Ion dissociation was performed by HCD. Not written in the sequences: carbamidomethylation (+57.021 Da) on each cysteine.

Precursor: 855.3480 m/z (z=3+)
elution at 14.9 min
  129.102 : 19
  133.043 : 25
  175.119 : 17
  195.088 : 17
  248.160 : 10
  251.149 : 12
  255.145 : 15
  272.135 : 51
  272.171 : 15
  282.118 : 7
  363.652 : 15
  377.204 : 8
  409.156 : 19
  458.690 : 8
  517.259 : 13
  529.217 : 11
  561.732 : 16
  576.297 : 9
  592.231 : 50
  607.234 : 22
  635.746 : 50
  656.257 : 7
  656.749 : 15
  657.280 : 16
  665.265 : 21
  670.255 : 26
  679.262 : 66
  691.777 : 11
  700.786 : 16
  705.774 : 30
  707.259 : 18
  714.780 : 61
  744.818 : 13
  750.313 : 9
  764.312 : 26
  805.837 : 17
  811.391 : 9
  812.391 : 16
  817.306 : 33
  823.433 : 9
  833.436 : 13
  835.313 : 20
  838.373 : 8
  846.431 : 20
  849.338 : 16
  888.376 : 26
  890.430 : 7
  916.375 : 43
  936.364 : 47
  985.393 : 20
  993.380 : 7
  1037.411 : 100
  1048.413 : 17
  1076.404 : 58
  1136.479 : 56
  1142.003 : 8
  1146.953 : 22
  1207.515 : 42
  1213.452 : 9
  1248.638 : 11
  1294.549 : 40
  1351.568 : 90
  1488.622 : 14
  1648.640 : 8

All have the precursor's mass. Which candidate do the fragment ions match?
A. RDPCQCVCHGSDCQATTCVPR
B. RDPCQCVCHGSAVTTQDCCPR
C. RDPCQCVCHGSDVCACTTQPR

Option B: RDPCQCVCHGSAVTTQDCCPR. Matching b and y ions: 21 for A, 27 for B and 21 for C.

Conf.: near certain, 99%
Fragment annotation:
mz,ion
133.043,immonium C(cam)
175.119,y1
195.088,internal-HG
255.145,y2-NH3
272.135,b2
272.171,y2
282.118,internal-HGS
409.156,b6 2+
458.690,b7 2+
529.217,b4
592.231,y4
607.234,b9 2+
635.746,b10 2+
657.280,b5
670.255,b11-H2O 2+
679.262,b11 2+
705.774,b12-H2O 2+
707.259,y5
714.780,b12 2+
744.818,y13 2+
764.312,b13 2+
805.837,b14-H2O 2+
817.306,b6
835.313,y6
849.338,prec-H2O 3+
888.376,a7
916.375,b7
936.364,y7
1037.411,y8
1048.413,a8
1076.404,b8
1136.479,y9
1207.515,y10
1213.452,b9
1294.549,y11
1351.568,y12
1488.622,y13